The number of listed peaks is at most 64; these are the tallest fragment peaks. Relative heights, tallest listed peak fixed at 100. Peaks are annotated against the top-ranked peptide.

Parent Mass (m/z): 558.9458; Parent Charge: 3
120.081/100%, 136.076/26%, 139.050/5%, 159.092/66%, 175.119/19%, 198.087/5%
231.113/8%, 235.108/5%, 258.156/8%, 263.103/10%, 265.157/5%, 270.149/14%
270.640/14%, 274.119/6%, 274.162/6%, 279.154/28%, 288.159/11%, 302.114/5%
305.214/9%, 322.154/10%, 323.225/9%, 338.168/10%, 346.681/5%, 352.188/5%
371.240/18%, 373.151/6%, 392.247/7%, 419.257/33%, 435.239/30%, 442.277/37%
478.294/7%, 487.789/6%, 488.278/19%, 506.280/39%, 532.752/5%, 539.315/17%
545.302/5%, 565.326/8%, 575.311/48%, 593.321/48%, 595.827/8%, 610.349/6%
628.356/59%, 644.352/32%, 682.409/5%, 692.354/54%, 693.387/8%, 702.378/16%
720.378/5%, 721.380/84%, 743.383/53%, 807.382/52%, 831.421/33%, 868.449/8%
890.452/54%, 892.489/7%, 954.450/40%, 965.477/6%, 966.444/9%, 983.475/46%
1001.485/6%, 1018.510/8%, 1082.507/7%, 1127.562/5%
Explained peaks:
175.119	y1 +R
322.154	y2 +M(ox)
435.239	y3 +L
692.354	y5 +WA
346.681	y5²⁺
807.382	y6 +D
954.450	y7 +F
1082.507	y8 +Q
419.257	b1 +(tmtpro)-N
593.321	b3 +SS
721.380	b4 +Q
868.449	b5 +F
983.475	b6 +D
258.156	y2-CH4SO
371.240	y3-CH4SO
442.277	y4-CH4SO
628.356	y5-CH4SO
338.168	y5-NH3²⁺
743.383	y6-CH4SO
890.452	y7-CH4SO
1018.510	y8-CH4SO
532.752	y8-H2O²⁺
488.278	b2-H2O
575.311	b3-H2O
966.444	b6-NH3
478.294	a2
565.326	a3
693.387	a4
235.108	internal-FD-CO
263.103	internal-FD
274.119	internal-DW-CO
302.114	internal-DW
373.151	internal-DWA
120.081	immonium F
159.092	immonium W
305.214	tag ion
Match: (tmtpro)-NSSQFDWALM(ox)R
Assignment confidence: 99%
Precursor mass error: -0.0 ppm
Intensity explained: 75%
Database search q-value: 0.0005
Precursor neutral mass: 1673.816 Da
Residues whose order the peaks leave open: W7-A8

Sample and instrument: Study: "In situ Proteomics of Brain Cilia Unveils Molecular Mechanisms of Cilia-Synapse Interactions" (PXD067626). The material is from Mus musculus. Streptavidin bead enrichment of biotinylated proteins, on-bead trypsin digestion, TMTpro labelling, pooling, high-pH reversed-phase fractionation (6 or 12 fractions); nanoLC on Accucore C18 with FAIMS on Orbitrap Exploris 480 or Ascend, HCD MS2. For digestion, trypsin was used. Which fragmentation method? HCD.